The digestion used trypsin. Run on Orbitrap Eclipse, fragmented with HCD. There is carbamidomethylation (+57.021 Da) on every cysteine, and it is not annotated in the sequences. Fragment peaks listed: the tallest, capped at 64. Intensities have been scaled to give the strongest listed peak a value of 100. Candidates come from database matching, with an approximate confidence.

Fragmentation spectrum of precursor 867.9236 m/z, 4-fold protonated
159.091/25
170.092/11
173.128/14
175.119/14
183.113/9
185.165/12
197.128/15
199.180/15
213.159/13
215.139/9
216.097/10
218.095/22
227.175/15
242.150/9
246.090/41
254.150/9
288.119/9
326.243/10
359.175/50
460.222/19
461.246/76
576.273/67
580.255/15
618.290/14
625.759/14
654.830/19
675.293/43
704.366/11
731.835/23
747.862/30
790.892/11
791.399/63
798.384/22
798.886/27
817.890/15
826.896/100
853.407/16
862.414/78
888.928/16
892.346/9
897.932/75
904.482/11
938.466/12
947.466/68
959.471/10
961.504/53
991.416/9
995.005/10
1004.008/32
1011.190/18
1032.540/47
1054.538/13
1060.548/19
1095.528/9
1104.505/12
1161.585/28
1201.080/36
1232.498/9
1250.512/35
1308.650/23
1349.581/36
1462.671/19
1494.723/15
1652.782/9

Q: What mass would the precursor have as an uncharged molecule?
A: A neutral mass of 3467.665 Da follows from (m/z − 1.00728) × 4.

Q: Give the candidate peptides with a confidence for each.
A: NMITGTSQADCAVLIVAAGTGEFEAGISKN(deam)GQTR
ID confidence: confident, 98%

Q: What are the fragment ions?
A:
- y1, 175.119
- int. VL-CO, 185.165
- int. IT-H2O, 197.128
- int. LI-CO, 199.180
- int. VL, 213.159
- int. IT, 215.139
- int. SQ, 216.097
- a2, 218.095
- int. LI, 227.175
- int. VAA, 242.150
- b2, 246.090
- int. TGE, 288.119
- int. VLI, 326.243
- b3, 359.175
- b4, 460.222
- y4, 461.246
- y5, 576.273
- b6, 618.290
- y12 2+, 654.830
- y6, 704.366
- y14 2+, 747.862
- y7, 791.399
- y15 2+, 798.384
- y15 2+ 13C, 798.886
- y16-H2O 2+, 817.890
- y16 2+, 826.896
- y17-H2O 2+, 853.407
- y17 2+, 862.414
- y18-H2O 2+, 888.928
- y18 2+, 897.932
- y8, 904.482
- y19-H2O 2+, 938.466
- y19 2+, 947.466
- y9, 961.504
- y20-H2O 2+, 995.005
- y20 2+, 1004.008
- y10, 1032.540
- y21 2+, 1060.548
- y11, 1161.585
- b12-H2O, 1232.498
- b12, 1250.512
- y12, 1308.650
- b13, 1349.581
- b14, 1462.671
- y14, 1494.723
- y16, 1652.782